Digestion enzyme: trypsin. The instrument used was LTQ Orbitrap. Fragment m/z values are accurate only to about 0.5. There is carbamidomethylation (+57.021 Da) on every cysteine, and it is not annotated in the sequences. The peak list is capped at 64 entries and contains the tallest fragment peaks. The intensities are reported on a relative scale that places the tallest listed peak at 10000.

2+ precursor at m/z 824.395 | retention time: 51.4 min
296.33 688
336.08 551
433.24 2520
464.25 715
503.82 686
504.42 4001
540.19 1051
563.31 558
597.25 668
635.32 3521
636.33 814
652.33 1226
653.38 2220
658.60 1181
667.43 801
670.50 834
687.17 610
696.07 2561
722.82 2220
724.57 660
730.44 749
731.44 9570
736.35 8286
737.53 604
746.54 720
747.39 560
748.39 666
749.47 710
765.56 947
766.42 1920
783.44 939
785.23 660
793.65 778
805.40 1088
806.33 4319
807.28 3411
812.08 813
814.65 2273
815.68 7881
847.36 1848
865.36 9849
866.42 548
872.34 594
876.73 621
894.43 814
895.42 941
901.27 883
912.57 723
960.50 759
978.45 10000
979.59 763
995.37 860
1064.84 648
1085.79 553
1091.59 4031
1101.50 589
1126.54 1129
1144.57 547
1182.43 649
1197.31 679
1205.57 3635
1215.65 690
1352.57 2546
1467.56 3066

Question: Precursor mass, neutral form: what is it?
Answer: M = (m/z − 1.00728) × 2 = 1646.775 Da.

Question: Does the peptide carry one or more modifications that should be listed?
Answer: Yes, the following: a heavy SILAC label on R15.

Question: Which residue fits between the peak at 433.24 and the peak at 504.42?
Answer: The gap is 71.18, which matches alanine (A), residue mass 71.04.

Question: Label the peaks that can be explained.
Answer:
| m/z | ion |
|---|---|
| 296.33 | y2 |
| 433.24 | y3 |
| 504.42 | y4 |
| 540.19 | b6-NH3 |
| 635.32 | y5 |
| 636.33 | y5 iso1 |
| 652.33 | b7-H2O |
| 667.43 | y11 2+ |
| 696.07 | y12 2+ |
| 731.44 | y13 2+ |
| 736.35 | y6 |
| 737.53 | y6 iso1 |
| 766.42 | b8-NH3 |
| 783.44 | b8 |
| 815.68 | prec-H2O 2+ |
| 847.36 | y7-H2O |
| 865.36 | y7 |
| 866.42 | y7 iso1 |
| 894.43 | b9-H2O |
| 895.42 | b9-NH3 |
| 912.57 | b9 |
| 960.50 | y8-H2O |
| 978.45 | y8 |
| 979.59 | y8 iso1 |
| 995.37 | b10-H2O |
| 1091.59 | y9 |
| 1126.54 | b11-H2O |
| 1144.57 | b11 |
| 1205.57 | y10 |
| 1215.65 | b12 |
| 1352.57 | b13 |
| 1467.56 | b14 |

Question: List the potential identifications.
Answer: GEAGQNLLETMAHDR[+6.0201], 99%

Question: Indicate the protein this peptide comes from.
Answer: E3 SUMO-protein ligase RanBP2 (Ranbp2, Q9ERU9), residues 336 to 350.

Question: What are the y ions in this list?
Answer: y2, y3, y4, y5, y6, y7, y8, y9, y10, y11, y12 and y13.